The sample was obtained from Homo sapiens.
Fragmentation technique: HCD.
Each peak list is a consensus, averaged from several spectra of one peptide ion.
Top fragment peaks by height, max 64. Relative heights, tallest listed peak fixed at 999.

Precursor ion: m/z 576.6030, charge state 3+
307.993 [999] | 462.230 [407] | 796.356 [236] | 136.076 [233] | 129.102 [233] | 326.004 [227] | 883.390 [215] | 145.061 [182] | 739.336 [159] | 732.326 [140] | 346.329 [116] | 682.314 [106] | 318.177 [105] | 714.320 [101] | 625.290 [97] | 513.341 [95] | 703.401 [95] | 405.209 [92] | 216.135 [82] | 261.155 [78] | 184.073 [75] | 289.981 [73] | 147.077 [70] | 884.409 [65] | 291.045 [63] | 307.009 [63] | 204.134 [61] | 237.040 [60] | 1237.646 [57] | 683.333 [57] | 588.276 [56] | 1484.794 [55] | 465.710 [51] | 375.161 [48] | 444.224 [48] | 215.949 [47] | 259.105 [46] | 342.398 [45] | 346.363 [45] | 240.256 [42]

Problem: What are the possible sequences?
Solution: GSGGGSKGGSISGGGYGSGGGK (0.99)

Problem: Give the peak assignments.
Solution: 129.102: y1-H2O | 136.076: Y immonium | 145.061: b2 | 184.073: b3-H2O | 204.134: y2 | 216.135: internal SK | 259.105: b4 | 261.155: y3 | 318.177: y4 | 405.209: y5 | 444.224: y6-H2O | 462.230: y6 | 588.276: b8 | 625.290: y7 | 682.314: y8 | 714.320: b10-H2O | 732.326: b10 | 739.336: y9 | 796.356: y10 | 883.390: y11

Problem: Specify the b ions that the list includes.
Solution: b2, b4, b8 and b10.

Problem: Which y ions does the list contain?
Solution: y2, y3, y4, y5, y6, y7, y8, y9, y10 and y11.